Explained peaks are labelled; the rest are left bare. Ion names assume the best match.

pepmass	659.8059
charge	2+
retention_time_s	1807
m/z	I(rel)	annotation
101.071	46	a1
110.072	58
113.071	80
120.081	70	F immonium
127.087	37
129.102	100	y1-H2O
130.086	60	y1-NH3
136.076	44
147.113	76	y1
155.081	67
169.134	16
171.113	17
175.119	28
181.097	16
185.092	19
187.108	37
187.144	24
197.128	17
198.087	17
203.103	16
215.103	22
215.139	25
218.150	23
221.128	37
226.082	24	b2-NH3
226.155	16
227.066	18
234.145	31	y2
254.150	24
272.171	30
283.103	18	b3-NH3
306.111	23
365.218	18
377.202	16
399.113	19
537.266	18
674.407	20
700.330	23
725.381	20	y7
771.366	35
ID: QNGM(ox)FSFSGLSK
ID confidence: probable
Next best: none in contention
Mods: oxidation on M4
Molecular formula: C57H87N15O19S
Calculated monoisotopic mass: 1317.6023 Da
Mass error: -3.9 ppm
Explained intensity: 34%
Cleavages seen: 3 of 11
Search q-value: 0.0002
Protein match: Aminotransferase (aspC, B6EMI6)
Location: 347-358
Measured neutral mass: 1317.597 Da
Stretches of unproven order: Q1-F5, S6-L10

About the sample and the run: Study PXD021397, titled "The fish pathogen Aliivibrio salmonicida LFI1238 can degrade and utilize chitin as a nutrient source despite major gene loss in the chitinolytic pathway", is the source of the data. Organism: Aliivibrio salmonicida LFI1238. The sample: strain: LFI1238; medium: minimal medium with 1% beta-chitin as sole carbon source; time: mid-exponential phase. Protease for the digest: trypsin. Spectra from Q Exactive, fragmentation method HCD.